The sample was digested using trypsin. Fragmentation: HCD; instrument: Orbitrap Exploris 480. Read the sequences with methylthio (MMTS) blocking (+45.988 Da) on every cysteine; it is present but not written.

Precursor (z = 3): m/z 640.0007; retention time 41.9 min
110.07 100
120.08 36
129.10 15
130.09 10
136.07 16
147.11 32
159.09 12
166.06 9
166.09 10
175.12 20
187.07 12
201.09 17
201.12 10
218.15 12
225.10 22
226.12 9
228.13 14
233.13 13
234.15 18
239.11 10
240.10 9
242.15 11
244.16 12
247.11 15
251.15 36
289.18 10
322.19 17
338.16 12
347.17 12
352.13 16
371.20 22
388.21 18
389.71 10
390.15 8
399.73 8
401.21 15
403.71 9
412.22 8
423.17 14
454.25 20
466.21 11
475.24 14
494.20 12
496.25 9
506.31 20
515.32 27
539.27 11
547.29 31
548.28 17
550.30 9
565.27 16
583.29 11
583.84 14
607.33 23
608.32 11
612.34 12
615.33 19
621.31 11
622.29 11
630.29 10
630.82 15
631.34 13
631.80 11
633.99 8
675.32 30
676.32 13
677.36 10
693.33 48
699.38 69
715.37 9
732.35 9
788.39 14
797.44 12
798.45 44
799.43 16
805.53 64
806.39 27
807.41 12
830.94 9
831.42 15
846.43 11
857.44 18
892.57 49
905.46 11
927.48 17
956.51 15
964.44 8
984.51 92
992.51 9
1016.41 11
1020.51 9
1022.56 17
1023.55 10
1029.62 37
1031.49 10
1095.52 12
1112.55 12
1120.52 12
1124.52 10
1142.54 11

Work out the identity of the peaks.
147.11 [y1], 234.15 [y2], 371.20 [y3], 612.34 [y5], 699.38 [y6], 798.45 [y7], 399.73 [y7²⁺], 927.48 [y8], 984.51 [y9], 1112.55 [y10], 677.36 [y12²⁺], 830.94 [y15²⁺], 565.27 [b5], 693.33 [b6], 347.17 [b6²⁺], 403.71 [b7²⁺], 496.25 [b9²⁺], 1120.52 [b10], 129.10 [y1-H2O], 130.09 [y1-NH3], 548.28 [y10-NH3²⁺], 240.10 [b2-H2O], 675.32 [b6-H2O], 338.16 [b6-H2O²⁺], 788.39 [b7-H2O], 633.99 [p-H2O³⁺], 110.07 [Imm-H]

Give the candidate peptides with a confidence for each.
EQHGLQLQGEVSQLHSK [confident, 99%]

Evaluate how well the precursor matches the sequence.
Calculated m/z: 639.9974; error: +5.1 ppm.